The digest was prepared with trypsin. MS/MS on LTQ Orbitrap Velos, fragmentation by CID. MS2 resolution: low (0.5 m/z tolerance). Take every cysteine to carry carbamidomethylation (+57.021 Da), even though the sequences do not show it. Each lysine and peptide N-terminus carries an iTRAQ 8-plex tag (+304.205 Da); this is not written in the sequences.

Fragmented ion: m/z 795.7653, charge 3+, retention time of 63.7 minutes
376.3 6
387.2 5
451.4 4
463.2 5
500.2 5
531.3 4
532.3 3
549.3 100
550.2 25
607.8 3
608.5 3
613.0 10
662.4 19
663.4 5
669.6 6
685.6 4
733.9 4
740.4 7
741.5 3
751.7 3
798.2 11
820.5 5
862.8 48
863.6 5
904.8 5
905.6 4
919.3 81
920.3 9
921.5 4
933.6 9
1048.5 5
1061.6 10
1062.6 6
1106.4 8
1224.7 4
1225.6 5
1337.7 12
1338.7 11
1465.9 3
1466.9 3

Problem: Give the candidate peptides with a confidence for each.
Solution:
1. ASPFLLQYIQEEIPNYR, high, 99%

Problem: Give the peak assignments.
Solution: 549.3 -> y(4), 662.4 -> y(5), 1048.5 -> y(8), 376.3 -> b(1), 463.2 -> b(2), 820.5 -> b(5), 933.6 -> b(6), 1061.6 -> b(7), 1224.7 -> b(8), 613.0 -> b(8)++, 1337.7 -> b(9), 669.6 -> b(9)++, 1465.9 -> b(10), 798.2 -> b(11)++, 862.8 -> b(12)++, 919.3 -> b(13)++, 550.2 -> y(4) isotope, 663.4 -> y(5) isotope, 1062.6 -> b(7) isotope, 1338.7 -> b(9) isotope, 1466.9 -> b(10) isotope

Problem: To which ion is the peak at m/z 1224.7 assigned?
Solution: m/z 1224.7, ion b(8), the first 8 residues (ASPFLLQY), charge 1+.

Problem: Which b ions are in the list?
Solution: b1, b2, b5, b6, b7, b8, b9, b10, b11, b12 and b13.

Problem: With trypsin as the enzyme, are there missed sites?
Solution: No, none.